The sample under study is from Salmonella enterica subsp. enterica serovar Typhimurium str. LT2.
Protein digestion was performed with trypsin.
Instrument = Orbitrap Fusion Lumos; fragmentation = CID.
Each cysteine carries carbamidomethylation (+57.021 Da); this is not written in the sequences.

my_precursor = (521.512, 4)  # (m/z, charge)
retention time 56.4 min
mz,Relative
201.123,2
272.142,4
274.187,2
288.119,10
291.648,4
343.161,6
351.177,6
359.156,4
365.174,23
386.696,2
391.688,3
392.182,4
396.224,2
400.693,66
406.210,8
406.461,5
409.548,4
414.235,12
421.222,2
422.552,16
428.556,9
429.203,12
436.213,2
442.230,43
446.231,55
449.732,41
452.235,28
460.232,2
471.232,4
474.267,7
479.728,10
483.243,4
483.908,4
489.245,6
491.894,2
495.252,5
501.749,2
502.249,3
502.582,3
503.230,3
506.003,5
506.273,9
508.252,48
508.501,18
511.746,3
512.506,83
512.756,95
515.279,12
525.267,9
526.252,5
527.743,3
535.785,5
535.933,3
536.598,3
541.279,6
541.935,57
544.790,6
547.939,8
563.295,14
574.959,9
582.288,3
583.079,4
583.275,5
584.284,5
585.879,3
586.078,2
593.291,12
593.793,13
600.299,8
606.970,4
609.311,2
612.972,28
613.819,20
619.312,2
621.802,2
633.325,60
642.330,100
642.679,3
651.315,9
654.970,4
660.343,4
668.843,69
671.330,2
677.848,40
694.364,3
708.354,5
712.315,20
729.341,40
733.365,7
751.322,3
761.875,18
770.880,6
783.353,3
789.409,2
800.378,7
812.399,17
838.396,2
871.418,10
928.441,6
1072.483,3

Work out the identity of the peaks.
274.187 y2 +VR | 421.222 y7²⁺ | 449.732 y8²⁺ +G | 506.273 y9²⁺ +I | 563.295 y10²⁺ +N | 613.819 y11²⁺ +T | 409.548 y11³⁺ | 642.330 y12²⁺ +G | 428.556 y12³⁺ | 677.848 y13²⁺ +A | 452.235 y13³⁺ | 495.252 y14³⁺ +E | 770.880 y15²⁺ +G | 547.939 y16³⁺ +T | 343.161 b3 +LDN | 442.230 b4 +V | 600.299 b6 +TG | 729.341 b7 +E | 800.378 b8 +A | 1072.483 b11 +GTN | 633.325 y12-H2O²⁺ | 668.843 y13-H2O²⁺ | 733.365 y14-H2O²⁺ | 761.875 y15-H2O²⁺ | 812.399 y16-H2O²⁺ | 525.267 b5-H2O | 526.252 b5-NH3 | 582.288 b6-H2O | 583.275 b6-NH3 | 712.315 b7-NH3 | 783.353 b8-NH3 | 201.123 a2 | 414.235 a4 | 288.119 int TGE | 359.156 int TGEA

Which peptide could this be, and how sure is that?
1. LDNVTGEAGTNIGGMLEHVR - 99%

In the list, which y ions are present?
y2, y7, y8, y9, y10, y11, y12, y13, y14, y15 and y16.